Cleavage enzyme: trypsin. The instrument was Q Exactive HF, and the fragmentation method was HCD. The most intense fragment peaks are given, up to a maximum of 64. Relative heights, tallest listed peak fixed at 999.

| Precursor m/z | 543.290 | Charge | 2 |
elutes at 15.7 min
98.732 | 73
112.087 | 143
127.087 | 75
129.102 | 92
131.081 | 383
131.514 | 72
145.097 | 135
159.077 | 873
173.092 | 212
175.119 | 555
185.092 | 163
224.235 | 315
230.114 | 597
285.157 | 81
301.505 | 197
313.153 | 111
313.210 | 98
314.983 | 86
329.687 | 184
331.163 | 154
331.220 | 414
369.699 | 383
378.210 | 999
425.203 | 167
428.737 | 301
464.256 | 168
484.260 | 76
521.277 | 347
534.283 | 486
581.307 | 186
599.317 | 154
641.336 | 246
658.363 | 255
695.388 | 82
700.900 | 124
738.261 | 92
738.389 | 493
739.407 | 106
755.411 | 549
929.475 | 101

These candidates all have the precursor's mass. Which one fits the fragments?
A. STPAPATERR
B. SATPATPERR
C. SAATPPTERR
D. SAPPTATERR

C = SAATPPTERR. Matched b and y fragment ions: 2 for A, 6 for B, 11 for C and 4 for D.

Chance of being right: 99%
Matched peaks: 175.119 y1 +R; 331.220 y2 +R; 658.363 y5 +PTE; 329.687 y5++; 755.411 y6 +P; 378.210 y6++; 428.737 y7++ +T; 464.256 y8++ +A; 159.077 b2 +SA; 230.114 b3 +A; 331.163 b4 +T; 313.210 y2-H2O; 641.336 y5-NH3; 738.389 y6-NH3; 369.699 y6-NH3++; 313.153 b4-H2O; 131.081 a2; 534.283 prec-H2O++; 145.097 internal AT-CO; 173.092 internal AT; 425.203 internal PPTE; 581.307 internal PPTER; 112.087 R-NH3 immonium